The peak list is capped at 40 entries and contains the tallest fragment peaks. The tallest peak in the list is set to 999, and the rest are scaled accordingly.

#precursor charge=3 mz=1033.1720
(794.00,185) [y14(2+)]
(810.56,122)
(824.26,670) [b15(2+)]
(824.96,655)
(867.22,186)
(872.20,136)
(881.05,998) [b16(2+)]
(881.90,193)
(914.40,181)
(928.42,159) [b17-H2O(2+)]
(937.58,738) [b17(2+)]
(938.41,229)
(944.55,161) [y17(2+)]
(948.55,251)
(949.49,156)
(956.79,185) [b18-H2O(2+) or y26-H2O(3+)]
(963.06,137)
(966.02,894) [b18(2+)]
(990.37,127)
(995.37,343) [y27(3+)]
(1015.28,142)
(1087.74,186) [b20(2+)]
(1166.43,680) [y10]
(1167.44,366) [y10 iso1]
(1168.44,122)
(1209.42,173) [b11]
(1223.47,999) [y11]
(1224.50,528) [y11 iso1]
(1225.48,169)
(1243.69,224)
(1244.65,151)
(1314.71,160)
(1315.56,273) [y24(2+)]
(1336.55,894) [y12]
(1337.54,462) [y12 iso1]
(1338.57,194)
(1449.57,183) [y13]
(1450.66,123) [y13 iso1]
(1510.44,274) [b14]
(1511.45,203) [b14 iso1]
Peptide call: LPEQGSSHEEDTTVHIIGPFFSVQSAQR with an M+1 precursor
Certainty: leaning
Other contenders: LPEQGSSHEEDTTVHIIGPFFSVQ[Deamidated]SAQR (doubtful); LPEQGSSHEEDTTVHIIGPFFSVQSAQ[Deamidated]R (doubtful)

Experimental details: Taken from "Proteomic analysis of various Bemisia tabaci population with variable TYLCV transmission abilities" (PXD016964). Derived from Bemisia tabaci. Sample details: material: whole adult insects; medium: cotton seedlings. The digestion used trypsin. The peptides were measured on LTQ Orbitrap Velos. MS2 resolution: low (0.5 m/z tolerance).